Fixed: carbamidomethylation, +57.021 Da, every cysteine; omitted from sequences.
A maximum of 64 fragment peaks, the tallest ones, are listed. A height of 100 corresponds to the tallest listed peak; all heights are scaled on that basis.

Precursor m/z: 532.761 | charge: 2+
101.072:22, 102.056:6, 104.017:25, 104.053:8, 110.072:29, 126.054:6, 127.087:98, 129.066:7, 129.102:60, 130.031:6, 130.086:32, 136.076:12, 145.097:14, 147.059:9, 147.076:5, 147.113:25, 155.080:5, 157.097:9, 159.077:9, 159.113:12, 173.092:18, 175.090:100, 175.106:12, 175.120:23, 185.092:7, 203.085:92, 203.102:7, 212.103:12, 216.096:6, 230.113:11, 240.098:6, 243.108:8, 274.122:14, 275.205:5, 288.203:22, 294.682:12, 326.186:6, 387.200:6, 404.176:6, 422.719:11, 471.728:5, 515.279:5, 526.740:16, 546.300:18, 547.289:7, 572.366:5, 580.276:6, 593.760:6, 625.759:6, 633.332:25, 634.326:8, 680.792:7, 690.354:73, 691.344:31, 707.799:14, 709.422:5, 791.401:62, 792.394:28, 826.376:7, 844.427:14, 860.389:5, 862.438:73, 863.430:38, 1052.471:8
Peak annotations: 175.120 is y1 +R; 288.203 is y2 +L; 546.300 is y5 +GSN; 633.332 is y6 +S; 690.354 is y7 +G; 791.401 is y8 +T; 862.438 is y9 +A; 203.085 is b2 +AM; 274.122 is b3 +A; 387.200 is y8-H2O²⁺; 844.427 is y9-H2O; 422.719 is y9-H2O²⁺; 175.090 is a2; 145.097 is AT-CO internal; 155.080 is AT-H2O internal; 159.077 is TG internal; 173.092 is AT internal; 212.103 is ATG-H2O internal; 230.113 is ATG internal; 104.053 is immonium M
Candidate sequences:
- AMATGSGSNLR - 99%
Modifications: none | Theoretical neutral mass: 1063.5080 Da | Explained intensity: 49% | Taxon: Homo sapiens

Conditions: Sample source (organism): Homo sapiens. Conditions of this sample: material: ejaculated spermatozoa. Proteins were proteolysed with trypsin. Precursors were fragmented using HCD.